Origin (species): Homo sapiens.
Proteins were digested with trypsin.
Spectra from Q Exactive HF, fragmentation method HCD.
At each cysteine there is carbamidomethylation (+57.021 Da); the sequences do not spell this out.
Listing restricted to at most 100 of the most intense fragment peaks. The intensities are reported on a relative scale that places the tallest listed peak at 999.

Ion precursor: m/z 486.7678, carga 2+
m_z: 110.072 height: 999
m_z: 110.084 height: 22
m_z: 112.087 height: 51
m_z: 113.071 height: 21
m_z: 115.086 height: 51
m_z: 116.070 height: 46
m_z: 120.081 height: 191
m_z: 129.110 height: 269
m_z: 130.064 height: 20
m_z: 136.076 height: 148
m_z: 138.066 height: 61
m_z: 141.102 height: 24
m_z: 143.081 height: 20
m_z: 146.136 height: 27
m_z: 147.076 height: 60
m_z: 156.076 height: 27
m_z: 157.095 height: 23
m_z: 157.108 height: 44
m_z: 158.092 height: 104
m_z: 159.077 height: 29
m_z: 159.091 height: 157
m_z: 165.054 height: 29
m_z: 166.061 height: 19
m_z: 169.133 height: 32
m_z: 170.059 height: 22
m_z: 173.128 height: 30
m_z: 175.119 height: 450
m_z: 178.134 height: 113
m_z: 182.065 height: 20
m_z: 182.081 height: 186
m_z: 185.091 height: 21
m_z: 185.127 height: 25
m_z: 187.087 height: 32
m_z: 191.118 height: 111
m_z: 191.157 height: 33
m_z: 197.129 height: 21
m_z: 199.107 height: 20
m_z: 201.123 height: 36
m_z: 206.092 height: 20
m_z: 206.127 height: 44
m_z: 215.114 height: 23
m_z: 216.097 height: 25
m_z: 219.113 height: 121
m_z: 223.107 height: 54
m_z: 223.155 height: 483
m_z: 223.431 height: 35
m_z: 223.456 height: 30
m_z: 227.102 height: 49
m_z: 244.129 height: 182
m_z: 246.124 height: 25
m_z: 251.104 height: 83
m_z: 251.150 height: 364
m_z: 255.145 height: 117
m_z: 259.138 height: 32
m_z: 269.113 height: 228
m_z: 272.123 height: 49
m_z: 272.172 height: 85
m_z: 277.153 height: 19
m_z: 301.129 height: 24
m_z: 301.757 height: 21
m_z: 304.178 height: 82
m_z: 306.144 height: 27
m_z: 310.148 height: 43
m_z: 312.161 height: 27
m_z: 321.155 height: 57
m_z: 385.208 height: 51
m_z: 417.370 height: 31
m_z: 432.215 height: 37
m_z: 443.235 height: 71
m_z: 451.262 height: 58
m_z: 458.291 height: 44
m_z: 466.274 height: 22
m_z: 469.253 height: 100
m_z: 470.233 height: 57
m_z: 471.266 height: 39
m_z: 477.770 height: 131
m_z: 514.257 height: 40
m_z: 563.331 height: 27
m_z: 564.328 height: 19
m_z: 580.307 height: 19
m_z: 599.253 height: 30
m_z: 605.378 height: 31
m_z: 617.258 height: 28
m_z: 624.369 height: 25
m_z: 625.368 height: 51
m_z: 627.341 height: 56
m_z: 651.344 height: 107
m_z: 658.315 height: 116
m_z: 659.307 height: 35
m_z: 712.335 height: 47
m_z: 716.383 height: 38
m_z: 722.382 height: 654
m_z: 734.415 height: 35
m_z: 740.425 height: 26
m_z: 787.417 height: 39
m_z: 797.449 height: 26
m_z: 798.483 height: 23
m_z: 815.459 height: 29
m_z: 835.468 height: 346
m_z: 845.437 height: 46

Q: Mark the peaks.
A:
  175.119 y1
  451.262 y3
  580.307 y4
  651.344 y5
  722.382 y6
  835.468 y7
  251.150 b2
  157.108 y1-18
  158.092 y1-17
  321.155 y2-17
  304.178 b3-18
  223.155 a2
  115.086 int. AA-28
  143.081 int. AA
  185.127 int. LA
  272.123 int. AAE
  277.153 int. LY
  385.208 int. LAAE
  110.072 imm. H
  112.087 imm. R-17
  136.076 imm. Y

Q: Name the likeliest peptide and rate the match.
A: HLAAELYR
Posterior probability: 99%

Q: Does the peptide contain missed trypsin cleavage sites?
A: No, none.